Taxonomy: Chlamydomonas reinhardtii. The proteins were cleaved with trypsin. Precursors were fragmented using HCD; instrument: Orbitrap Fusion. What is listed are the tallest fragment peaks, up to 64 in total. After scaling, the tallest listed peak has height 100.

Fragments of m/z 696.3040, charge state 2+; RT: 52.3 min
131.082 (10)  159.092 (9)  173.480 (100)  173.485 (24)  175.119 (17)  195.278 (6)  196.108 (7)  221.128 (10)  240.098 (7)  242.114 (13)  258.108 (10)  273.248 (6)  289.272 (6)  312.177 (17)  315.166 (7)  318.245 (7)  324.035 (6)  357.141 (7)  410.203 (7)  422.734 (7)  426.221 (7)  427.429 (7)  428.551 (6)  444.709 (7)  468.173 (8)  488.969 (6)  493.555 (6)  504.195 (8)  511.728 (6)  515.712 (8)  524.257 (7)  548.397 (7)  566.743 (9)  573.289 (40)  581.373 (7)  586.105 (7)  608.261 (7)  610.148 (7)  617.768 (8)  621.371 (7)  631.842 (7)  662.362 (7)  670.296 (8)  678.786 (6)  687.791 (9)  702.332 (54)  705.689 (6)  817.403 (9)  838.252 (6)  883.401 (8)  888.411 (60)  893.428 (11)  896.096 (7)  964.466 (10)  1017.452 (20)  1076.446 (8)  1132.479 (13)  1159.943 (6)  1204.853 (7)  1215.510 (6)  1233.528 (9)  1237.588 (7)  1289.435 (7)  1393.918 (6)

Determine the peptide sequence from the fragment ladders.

Converting the precursor at m/z 696.3040 (2+) to neutral mass gives 1390.593 Da.

y series read C-terminus first; origin at water plus a proton (19.018):
y1 175.119: +156.101 = R
y2 312.177: +137.058 = H
y3 426.221: +114.044 = N
y4 573.289: +147.068 = F
y5 702.332: +129.043 = E
y6 888.411: +186.079 = W
y7 1017.452: +129.041 = E
y8 1132.479: +115.027 = D
y9 1233.528: +101.049 = T
Last y -> MH+ (whole peptide): 158.07 = a gap (could be A + S, or G + T, in either order)

Putting the steps together: <158.07>TDEWEFNHR. This is not a full sequence.

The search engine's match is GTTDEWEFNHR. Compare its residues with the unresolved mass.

GT accounts for the 158.07 gap (calc. 158.069).
Peptide mass: 1390.590 Da (calculated).

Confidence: 99%
Marked peaks:
m/z 175.12: y1
m/z 312.18: y2
m/z 426.22: y3
m/z 573.29: y4
m/z 702.33: y5
m/z 888.41: y6
m/z 444.71: y6++
m/z 1017.45: y7
m/z 1132.48: y8
m/z 566.74: y8++
m/z 1233.53: y9
m/z 504.20: b5
m/z 1215.51: y9-H2O
m/z 608.26: y9-H2O++
m/z 242.11: b3-H2O
m/z 357.14: b4-H2O
m/z 131.08: a2
m/z 687.79: p-NH3++
m/z 159.09: imm W